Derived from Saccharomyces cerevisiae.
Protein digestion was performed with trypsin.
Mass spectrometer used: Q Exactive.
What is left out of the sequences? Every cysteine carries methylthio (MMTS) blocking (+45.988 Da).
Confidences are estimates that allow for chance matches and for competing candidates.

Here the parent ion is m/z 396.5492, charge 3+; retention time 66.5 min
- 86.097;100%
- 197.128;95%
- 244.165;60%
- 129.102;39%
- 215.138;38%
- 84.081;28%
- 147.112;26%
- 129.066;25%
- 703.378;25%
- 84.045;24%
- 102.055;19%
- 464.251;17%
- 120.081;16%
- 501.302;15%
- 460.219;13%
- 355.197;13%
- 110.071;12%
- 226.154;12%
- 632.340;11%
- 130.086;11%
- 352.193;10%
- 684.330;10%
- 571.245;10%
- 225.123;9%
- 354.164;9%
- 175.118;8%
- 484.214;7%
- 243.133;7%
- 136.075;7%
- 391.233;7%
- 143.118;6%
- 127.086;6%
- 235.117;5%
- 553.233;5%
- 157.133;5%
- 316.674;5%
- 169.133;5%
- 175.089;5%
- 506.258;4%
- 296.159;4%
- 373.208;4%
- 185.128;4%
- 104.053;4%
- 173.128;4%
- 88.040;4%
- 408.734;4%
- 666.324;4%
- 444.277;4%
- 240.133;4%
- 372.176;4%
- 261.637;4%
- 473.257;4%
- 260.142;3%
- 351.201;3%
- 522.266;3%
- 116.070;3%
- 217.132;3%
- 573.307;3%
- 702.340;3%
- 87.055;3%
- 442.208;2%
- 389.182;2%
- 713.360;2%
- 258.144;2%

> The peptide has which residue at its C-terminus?
It is lysine (K).

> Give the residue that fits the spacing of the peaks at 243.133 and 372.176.
The gap amounts to 129.043; the matching residue is glutamate (E) at residue mass 129.043.

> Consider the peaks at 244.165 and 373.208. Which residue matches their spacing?
Here the gap is 129.043, a match for glutamate (E) with its residue mass of 129.043.

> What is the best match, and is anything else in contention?
EIEIAMKEPK (99%)

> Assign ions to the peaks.
84.045 [Imm-E-H2O], 84.081 [Imm-K-NH3], 86.097 [Imm-L/I], 102.055 [a1], 104.053 [Imm-M], 129.102 [y1-H2O], 130.086 [y1-NH3], 147.112 [y1], 157.133 [int IA-CO], 185.128 [int IA], 215.138 [a2], 225.123 [b2-H2O], 226.154 [y2-H2O], 240.133 [int KE-H2O], 243.133 [b2], 244.165 [y2], 258.144 [int KE], 260.142 [int MK], 316.674 [y5++], 352.193 [y6++], 354.164 [b3-H2O], 355.197 [y3-H2O], 372.176 [b3], 373.208 [y3], 389.182 [int MKE], 408.734 [y7++], 460.219 [int AMKE], 464.251 [y8-H2O++], 473.257 [y8++], 501.302 [y4], 632.340 [y5], 703.378 [y6]